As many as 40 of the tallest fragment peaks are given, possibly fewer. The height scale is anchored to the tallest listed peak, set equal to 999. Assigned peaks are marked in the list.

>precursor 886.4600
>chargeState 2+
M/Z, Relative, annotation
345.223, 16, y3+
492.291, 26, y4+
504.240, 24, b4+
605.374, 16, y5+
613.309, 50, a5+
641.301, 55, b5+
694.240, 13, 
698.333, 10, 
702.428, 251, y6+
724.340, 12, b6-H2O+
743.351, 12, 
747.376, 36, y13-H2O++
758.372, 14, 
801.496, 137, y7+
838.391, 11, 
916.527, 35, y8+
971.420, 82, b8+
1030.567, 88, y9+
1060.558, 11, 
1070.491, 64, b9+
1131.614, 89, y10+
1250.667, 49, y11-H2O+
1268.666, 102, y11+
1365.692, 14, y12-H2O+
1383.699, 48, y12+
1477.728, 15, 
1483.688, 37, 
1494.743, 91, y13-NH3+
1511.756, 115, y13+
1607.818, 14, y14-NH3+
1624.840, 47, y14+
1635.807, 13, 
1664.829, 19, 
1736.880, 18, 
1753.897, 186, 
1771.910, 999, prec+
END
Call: FIQDHTNDVPLFLGR (99%)
Chemical formula: C81H122N22O23
Matched intensity: 87%
Species: Mus musculus
Order not fixed by the main ion series: L13-R15

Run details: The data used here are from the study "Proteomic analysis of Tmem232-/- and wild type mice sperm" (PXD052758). This one is from Mus musculus. Experimental condition: material: sperm from caudal epididymis; time: 8 weeks old; multiplexed genotypes: Tmem232 knockout and wild type. The digestion used trypsin. The instrument was timsTOF Pro. The peak lists were processed by MaxQuant, which moves fragments of known charge to their 1+ m/z.